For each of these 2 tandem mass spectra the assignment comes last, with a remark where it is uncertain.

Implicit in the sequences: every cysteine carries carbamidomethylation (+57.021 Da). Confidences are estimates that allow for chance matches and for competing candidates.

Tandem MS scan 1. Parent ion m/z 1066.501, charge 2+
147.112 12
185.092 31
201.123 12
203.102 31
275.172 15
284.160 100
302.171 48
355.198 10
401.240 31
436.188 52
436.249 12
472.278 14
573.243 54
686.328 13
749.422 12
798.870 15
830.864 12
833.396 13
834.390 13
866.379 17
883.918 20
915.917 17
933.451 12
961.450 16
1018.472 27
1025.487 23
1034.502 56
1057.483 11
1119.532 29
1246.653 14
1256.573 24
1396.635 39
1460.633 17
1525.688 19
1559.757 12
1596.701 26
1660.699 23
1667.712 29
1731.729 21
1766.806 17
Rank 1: unidentified

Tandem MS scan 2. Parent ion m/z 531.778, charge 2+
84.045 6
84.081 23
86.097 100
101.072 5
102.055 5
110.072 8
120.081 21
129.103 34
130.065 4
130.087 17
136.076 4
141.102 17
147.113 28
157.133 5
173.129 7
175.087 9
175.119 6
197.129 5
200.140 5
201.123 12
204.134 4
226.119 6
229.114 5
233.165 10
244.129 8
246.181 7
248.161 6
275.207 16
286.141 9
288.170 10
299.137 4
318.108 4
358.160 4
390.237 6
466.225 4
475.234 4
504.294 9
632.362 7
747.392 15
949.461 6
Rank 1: IW[Oxidation]DLEDKK 0.80; or LW[Oxidation]DLEDKK 0.10
Assigned peaks (best match):
- 86.097: immonium L/I
- 129.103: y1-H2O
- 147.113: y1
- 84.081: immonium K-NH3
- 130.087: y1-NH3
- 275.207: y2
- 747.392: y6
- 288.170: a2
- 244.129: internal DK
- 632.362: y5
- 949.461: y7
- 390.237: y3
- 84.045: immonium E-H2O
- 102.055: immonium E
- 475.234: y7++
- 318.108: internal W[Oxidation]D
- 358.160: internal DLE
- 466.225: y7-H2O++

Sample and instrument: The study covers Caenorhabditis elegans and Homo sapiens. Protein digestion was performed with trypsin. The peptide ions were fragmented by HCD; the mass spectrometer was Q Exactive HF.